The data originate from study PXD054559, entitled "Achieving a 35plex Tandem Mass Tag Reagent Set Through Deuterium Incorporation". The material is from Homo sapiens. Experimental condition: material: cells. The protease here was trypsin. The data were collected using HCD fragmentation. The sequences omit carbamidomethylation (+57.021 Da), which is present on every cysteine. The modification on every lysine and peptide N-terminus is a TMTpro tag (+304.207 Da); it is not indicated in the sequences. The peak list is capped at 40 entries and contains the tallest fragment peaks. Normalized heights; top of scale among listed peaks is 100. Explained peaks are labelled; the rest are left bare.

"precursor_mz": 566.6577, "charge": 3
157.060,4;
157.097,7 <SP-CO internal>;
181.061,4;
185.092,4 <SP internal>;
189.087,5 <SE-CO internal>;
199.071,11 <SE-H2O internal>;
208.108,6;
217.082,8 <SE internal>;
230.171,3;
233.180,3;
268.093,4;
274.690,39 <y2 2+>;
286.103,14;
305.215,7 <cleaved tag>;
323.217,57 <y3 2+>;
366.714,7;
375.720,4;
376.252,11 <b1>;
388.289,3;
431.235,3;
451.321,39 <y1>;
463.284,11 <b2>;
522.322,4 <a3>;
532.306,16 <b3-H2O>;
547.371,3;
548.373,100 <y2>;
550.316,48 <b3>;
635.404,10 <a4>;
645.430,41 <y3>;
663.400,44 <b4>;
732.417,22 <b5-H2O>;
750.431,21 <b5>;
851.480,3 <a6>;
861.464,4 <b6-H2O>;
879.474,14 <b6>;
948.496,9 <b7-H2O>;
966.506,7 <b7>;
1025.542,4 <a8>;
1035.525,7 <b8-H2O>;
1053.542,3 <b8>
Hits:
1. ASSLSESSPPK | high, 99%
PTMs: only the fixed ones
Elemental formula: C61[13C]14H126N14[15N]4O25
Precursor error: +1.2 ppm
Explained intensity: 90%
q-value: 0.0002
Neutral mass: 1696.951 Da
Order not fixed by the main ion series: none